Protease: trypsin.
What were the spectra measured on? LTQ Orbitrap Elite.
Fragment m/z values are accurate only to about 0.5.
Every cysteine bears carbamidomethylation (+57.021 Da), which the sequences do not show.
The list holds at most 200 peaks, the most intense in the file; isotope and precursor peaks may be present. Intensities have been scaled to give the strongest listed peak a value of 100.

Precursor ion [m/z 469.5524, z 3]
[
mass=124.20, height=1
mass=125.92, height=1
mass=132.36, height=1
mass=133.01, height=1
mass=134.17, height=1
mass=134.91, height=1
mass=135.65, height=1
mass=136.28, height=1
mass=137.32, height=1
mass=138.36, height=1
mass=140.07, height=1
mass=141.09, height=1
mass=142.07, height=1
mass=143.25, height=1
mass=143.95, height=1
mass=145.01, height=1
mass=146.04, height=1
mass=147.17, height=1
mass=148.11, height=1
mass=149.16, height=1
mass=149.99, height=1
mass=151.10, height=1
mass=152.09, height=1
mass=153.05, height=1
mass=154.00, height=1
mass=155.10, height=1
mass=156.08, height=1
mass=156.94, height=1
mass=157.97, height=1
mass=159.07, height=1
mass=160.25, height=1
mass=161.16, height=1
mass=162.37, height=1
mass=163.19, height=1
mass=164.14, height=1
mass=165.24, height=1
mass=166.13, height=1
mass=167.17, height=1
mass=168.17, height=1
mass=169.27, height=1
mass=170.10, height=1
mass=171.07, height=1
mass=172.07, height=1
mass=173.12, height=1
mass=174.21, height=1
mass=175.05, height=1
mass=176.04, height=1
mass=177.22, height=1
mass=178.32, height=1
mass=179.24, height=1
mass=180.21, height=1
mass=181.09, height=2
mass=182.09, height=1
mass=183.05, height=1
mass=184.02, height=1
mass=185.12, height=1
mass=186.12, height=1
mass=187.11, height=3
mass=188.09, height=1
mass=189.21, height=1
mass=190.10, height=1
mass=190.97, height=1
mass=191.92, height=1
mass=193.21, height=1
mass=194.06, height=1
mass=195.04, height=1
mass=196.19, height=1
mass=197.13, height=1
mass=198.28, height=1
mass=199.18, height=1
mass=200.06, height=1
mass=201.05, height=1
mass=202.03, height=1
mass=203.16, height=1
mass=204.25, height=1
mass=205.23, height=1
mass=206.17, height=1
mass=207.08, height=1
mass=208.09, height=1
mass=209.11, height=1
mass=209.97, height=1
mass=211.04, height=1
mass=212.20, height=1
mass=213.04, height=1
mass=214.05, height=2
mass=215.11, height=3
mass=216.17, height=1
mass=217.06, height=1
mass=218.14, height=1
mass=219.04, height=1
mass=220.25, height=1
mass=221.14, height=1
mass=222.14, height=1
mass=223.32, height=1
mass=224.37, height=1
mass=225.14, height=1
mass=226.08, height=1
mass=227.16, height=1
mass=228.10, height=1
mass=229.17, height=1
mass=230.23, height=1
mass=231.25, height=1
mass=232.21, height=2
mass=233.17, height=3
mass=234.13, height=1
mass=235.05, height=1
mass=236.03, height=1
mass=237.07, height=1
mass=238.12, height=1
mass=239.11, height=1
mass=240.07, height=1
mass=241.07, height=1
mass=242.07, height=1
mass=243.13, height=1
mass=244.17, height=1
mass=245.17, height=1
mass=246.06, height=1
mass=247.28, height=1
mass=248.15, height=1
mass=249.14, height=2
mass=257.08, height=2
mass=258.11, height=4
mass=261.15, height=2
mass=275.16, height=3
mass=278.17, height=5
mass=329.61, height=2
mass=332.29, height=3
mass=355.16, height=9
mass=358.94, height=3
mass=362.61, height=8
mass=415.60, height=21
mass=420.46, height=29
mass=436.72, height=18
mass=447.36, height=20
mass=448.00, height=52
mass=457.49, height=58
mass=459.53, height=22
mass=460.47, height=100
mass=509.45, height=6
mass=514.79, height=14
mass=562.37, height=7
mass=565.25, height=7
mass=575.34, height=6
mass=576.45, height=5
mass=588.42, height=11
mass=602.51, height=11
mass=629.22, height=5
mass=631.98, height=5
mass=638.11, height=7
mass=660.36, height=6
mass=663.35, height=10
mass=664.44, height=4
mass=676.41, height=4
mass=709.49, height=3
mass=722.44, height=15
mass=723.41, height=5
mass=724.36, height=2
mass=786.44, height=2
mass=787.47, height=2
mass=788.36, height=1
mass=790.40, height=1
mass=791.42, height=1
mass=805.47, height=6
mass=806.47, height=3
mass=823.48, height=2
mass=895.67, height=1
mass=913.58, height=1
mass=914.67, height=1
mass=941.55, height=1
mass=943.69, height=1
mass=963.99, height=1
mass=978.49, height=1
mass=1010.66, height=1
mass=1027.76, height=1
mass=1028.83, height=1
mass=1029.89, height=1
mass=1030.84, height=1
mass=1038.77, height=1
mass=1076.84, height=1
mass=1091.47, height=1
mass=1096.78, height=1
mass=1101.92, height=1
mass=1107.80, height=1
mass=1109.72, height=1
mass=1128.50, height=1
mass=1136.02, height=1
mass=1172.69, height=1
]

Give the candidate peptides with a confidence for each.
SGSM(ox)DPSGAHPSVR(+6) (near certain)

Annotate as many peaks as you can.
| m/z | ion |
|---|---|
| 181.09 | y(1) |
| 457.49 | y(9)(2+) |
| 514.79 | y(10)(2+) |
| 588.42 | y(11)(2+) |
| 631.98 | y(12)(2+) |
| 447.36 | y(4)-17 |
| 415.60 | y(12)-18(3+) |

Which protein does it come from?
KH domain-containing, RNA-binding, signal transduction-associated protein 1 (KHDRBS1, Q07666), residues 18 to 31.

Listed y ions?
y1, y9, y10, y11 and y12.

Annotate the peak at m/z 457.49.
The peak at m/z 457.49 is the ion y(9)(2+), which here means the last 9 residues (PSGAHPSVR), charge 2+.